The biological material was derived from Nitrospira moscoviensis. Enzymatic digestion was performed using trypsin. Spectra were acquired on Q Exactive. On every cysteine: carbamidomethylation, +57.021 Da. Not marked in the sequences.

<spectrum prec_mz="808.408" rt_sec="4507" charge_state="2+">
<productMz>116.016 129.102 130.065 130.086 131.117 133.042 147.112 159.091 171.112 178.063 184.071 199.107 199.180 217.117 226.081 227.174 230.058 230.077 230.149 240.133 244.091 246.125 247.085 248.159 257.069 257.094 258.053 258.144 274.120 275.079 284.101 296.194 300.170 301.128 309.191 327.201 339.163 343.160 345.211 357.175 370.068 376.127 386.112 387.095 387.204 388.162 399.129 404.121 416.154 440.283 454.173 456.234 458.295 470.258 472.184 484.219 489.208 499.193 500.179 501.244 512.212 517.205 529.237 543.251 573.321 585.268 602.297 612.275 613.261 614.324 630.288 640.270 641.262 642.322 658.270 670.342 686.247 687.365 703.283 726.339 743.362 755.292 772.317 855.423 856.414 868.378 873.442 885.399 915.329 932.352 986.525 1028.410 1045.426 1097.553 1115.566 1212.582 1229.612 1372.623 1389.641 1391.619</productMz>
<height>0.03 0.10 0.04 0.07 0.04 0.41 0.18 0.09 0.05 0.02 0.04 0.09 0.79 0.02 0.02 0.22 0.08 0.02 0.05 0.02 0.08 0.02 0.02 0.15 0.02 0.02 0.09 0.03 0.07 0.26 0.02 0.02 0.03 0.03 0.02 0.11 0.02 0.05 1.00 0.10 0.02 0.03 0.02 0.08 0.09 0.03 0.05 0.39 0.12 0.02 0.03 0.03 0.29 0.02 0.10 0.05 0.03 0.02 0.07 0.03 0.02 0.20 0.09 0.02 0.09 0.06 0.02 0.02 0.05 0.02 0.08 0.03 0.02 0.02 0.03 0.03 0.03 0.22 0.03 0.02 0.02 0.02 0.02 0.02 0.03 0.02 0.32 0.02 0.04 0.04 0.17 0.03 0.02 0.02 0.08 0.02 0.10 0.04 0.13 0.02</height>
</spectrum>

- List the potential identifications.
  IICNELWNDLPTK - near certain

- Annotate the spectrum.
  345.211 y3; 199.180 a2; 133.042 imm. C(cam); 404.121 internal-CNE; 873.442 y7; 458.295 y4; 275.079 internal-CN; 227.174 b2; 687.365 y6; 517.205 internal-ICNE; 147.112 y1; 986.525 y8; 248.159 y2; 1389.641 y11; 416.154 internal-WND; 327.201 y3-H2O; 1229.612 y10; 129.102 y1-H2O; 357.175 internal-NEL; 387.204 b3; 199.107 internal-PT; 159.091 imm. W; 573.321 y5; 529.237 internal-LWND; 1115.566 y9; 630.288 b5; 244.091 internal-NE; 274.120 internal-IC; 130.086 y1-NH3; 613.261 b5-NH3; 171.112 internal-PT-CO; 230.149 y2-H2O; 484.219 b4-NH3; 343.160 internal-NDL; 1372.623 y11-NH3; 300.170 internal-LW; 501.244 b4; 670.342 y6-NH3; 856.414 y7-NH3; 388.162 internal-ICN; 301.128 internal-WN; 440.283 y4-H2O; 247.085 internal-CN-CO; 1097.553 y9-H2O; 386.112 internal-CNE-H2O; 339.163 internal-NEL-H2O; 543.251 internal-NELW; 246.125 internal-IC-CO; 1212.582 y10-NH3; 602.297 a5; 230.077 internal-ND; 226.081 internal-NE-H2O; 726.339 b6-NH3; 612.275 b5-H2O; 855.423 y7-H2O

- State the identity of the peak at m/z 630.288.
  The ion observed at m/z 630.288 is b5. It represents the first 5 residues (IICNE), charge 1+.